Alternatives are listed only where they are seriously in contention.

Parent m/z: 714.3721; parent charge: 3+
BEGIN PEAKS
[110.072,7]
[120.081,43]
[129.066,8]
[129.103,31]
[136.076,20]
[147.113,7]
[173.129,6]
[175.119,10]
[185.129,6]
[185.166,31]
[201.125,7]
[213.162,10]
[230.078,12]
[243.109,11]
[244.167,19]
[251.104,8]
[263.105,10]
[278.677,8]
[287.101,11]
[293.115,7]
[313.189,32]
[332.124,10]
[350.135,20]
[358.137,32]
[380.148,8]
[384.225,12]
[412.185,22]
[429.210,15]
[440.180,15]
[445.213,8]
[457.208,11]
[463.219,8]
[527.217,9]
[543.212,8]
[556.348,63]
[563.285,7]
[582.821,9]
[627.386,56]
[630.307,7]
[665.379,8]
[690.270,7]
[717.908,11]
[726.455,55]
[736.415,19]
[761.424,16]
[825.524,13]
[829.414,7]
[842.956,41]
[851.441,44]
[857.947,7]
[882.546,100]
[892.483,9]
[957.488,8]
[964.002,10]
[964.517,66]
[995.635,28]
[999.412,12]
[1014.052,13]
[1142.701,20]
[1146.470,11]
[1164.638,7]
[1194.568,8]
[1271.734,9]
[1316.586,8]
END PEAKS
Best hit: AGNDVYSYEFIGVVAPSKPK [near certain]
Modified residues: none; Theoretical neutral mass: 2140.0841 Da; Mass error: +4.9 ppm; Bonds covered: 16 of 19; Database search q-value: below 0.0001; Residues the ladder does not order: A1-G2, P16-K18
Explained peaks:
882.546: y9
556.348: y5
627.386: y6
726.455: y7
120.081: imm F
842.956: y15(2+)
313.189: int PSK
358.137: b4
129.103: y1-18
995.635: y10
1142.701: y11
136.076: imm Y
244.167: y2
761.424: y14(2+)
429.210: a5
440.180: b5-17
825.524: y8
230.078: int ND
999.412: b9
384.225: int APSK
287.101: int GND
717.908: y13(2+)
243.109: b3
457.208: b5
1146.470: b10
527.217: int SYEF
1271.734: y12
892.483: y16(2+)
251.104: int YS
380.148: int SYE
543.212: int YSYE
278.677: y5(2+)
1316.586: b12
129.066: b2
690.270: b7-17
293.115: int YE
147.113: y1

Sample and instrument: Species in the dataset: Nitratidesulfovibrio vulgaris str. Hildenborough and Methanococcus maripaludis S2. Sample details: material: whole cells; medium: CCMA medium, anaerobic, 37 °C; time: stationary phase. Protease used: trypsin. The measurements used Orbitrap Exploris 480 as the mass spectrometer and HCD for fragmentation.